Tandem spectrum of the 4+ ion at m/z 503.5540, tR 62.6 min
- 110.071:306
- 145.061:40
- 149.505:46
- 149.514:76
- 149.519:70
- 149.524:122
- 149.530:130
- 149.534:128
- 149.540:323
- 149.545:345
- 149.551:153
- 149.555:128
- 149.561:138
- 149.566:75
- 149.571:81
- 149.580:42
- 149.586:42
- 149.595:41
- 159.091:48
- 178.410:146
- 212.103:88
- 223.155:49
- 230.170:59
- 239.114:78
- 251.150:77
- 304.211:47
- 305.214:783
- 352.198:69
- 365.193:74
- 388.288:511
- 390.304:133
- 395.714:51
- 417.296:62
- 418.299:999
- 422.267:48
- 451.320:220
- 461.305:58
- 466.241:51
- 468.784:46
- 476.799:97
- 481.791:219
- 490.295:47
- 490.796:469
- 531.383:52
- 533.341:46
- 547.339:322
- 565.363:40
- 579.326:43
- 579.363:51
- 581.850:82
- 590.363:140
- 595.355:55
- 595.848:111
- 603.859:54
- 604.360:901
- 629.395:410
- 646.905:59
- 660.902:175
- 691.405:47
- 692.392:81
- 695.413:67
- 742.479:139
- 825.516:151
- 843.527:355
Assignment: (+304.21)-LPNLTHLNLS(-18.01)GNK(+304.21)
ID confidence: very likely
Elemental formula: C78[13C]14H153N21[15N]4O24
Monoisotopic mass: 2010.1871 Da
Share of listed intensity explained: 63%
From protein: Acidic leucine-rich nuclear phosphoprotein 32 family member B (ANP32B, Q92688)
Taxon: Homo sapiens
Assignments: 110.071 Imm-H | 212.103 internal-PN | 223.155 internal-HL-28 | 239.114 internal-TH | 251.150 internal-HL | 305.214 tag ion | 352.198 internal-LTH | 365.193 internal-HLN | 390.304 a_1 | 418.299 b_1 | 451.320 y_1 | 466.241 internal-NLTH | 481.791 b_6-18^2 | 490.796 b_6^2 | 547.339 b_7^2 | 565.363 y_2 | 595.355 b_8-18^2 | 595.848 b_8-17^2 | 604.360 b_8^2 | 629.395 b_3 | 660.902 b_9^2 | 691.405 y_4 | 695.413 b_10^2 | 742.479 b_4 | 825.516 b_5-18 | 843.527 b_5

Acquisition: The sample analysed here came from Homo sapiens. Conditions of this sample: strain: HCT116; material: cell lysate; extract: soluble fraction after 48-58 °C heat gradient; multiplexed treatments: water control, O-acetyl-ADP-ribose, ADP-ribose, nicotinamide, NAD, AMP (1 mM each). Protease for the digest: trypsin. Note that the data were acquired on Orbitrap Fusion Lumos with HCD fragmentation.